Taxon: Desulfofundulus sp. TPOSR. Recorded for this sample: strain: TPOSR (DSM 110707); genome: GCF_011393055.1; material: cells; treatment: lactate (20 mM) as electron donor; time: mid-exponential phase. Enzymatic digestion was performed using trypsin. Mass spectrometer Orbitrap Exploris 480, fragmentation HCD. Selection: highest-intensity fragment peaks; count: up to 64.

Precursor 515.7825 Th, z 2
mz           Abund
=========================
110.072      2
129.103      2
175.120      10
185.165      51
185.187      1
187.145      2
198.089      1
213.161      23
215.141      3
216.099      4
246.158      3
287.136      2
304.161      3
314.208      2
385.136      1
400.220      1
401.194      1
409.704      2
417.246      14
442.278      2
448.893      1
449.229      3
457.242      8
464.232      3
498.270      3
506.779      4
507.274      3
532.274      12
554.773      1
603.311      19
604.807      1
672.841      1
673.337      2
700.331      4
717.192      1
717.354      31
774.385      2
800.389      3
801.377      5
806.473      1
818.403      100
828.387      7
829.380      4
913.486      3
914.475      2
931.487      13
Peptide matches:
  VLTNADLER, probability 99%
Modifications: none
Chemical formula: C43H75N13O16
Precursor mass error: +4.8 ppm
Intensity explained: 87%
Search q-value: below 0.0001
From protein: Beta-ketoacyl-[acyl-carrier-protein] synthase III (fabH, A0A1M6ELZ2)
Order not fixed by the main ion series: none
Peak labels: y1 (175.120), y2 (304.161), y3 (417.246), y4 (532.274), y5 (603.311), y6 (717.354), y7 (818.403), y7 2+ (409.704), y8 (931.487), b2 (213.161), b3 (314.208), y2-NH3 (287.136), y3-NH3 (400.220), y6-NH3 (700.331), y7-H2O (800.389), y7-NH3 (801.377), y7-NH3 2+ (401.194), y8-H2O 2+ (457.242), a2 (185.165), p-H2O 2+ (506.779), internal LT-CO (187.145), internal TN-H2O (198.089), internal LT (215.141), internal TN (216.099)